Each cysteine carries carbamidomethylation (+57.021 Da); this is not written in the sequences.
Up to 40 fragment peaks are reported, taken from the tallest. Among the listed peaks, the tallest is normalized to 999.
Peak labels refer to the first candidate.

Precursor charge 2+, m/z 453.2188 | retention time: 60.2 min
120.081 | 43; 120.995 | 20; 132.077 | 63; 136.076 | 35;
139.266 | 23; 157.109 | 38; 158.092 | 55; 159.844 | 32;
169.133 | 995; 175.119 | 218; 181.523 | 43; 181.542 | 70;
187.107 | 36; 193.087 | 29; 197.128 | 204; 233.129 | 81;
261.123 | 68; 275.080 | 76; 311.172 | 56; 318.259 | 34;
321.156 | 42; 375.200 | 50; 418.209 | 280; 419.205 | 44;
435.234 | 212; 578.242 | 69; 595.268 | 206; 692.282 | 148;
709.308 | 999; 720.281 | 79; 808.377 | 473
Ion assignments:
y1 +R: 175.119
y3 +PY: 435.234
y4 +C: 595.268
y5 +N: 709.308
y6 +V: 808.377
b2 +PV: 197.128
b3 +N: 311.172
y1-H2O: 157.109
y1-NH3: 158.092
y2-NH3: 321.156
y3-NH3: 418.209
y4-NH3: 578.242
y5-NH3: 692.282
a2: 169.133
int. PY-CO: 233.129
int. PY: 261.123
int. NC: 275.080
Y immonium: 136.076
Best hit: PVNCPYR 99%
Calculated mass: 904.4225 Da; Error: +0.6 ppm; Bonds covered: 5 of 6; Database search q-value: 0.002; Precursor neutral mass: 904.423 Da

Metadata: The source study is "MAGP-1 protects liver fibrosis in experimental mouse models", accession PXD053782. Sample from Mus musculus. The sample: material: liver extracellular matrix scaffold; genotype: wild type (Mfap2+/+ littermate); treatment: carbon tetrachloride (CCl4) injection; time: 8 weeks of CCl4; extract: decellularized insoluble matrix, in-solution digest. For digestion, trypsin was used. Acquisition details: instrument LTQ Orbitrap Elite, fragmentation HCD.